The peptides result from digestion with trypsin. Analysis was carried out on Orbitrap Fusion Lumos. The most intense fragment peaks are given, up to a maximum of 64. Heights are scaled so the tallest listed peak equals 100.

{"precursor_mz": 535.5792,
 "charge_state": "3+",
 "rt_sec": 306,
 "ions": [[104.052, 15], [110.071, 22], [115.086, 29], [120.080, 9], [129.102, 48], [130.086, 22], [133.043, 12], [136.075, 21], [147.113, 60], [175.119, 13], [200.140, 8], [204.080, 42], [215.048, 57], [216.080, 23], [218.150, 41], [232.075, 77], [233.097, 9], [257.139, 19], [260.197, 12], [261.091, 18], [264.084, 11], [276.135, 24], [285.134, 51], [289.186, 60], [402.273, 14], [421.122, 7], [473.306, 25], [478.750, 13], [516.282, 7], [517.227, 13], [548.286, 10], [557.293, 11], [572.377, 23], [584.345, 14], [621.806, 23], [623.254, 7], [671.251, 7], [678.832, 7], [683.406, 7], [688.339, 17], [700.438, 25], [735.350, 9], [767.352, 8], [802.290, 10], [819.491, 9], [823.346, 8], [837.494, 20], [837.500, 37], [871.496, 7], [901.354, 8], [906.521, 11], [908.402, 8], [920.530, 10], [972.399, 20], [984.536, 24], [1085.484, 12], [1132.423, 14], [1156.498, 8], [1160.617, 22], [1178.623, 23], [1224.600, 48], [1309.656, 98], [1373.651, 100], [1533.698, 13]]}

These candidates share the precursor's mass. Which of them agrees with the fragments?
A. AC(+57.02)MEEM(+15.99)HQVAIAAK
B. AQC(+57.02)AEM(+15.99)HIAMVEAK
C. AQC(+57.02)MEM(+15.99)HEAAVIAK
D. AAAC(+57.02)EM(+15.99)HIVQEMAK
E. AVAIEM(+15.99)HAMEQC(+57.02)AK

Best fit: A

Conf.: 99%
Marked peaks:
1373.651  y12
1309.656  y12-64
232.075  b2
289.186  y3
147.113  y1
129.102  y1-18
1224.600  y11-18
204.080  a2
218.150  y2
473.306  y5
700.438  y7
984.536  y9
572.377  y6
621.806  y11^2
1178.623  y11-64
110.071  imm(H)
130.086  y1-17
837.494  y8
261.091  internal ME
104.052  imm(M)
402.273  y4
1132.423  b9
1533.698  y13
133.043  imm(C(cam))
557.293  y10^2
548.286  y10-18^2
920.530  y9-64
735.350  y13-64^2
233.097  internal ME-28
767.352  y13^2
200.140  y2-18
683.406  y7-17
421.122  internal C(+57.02)ME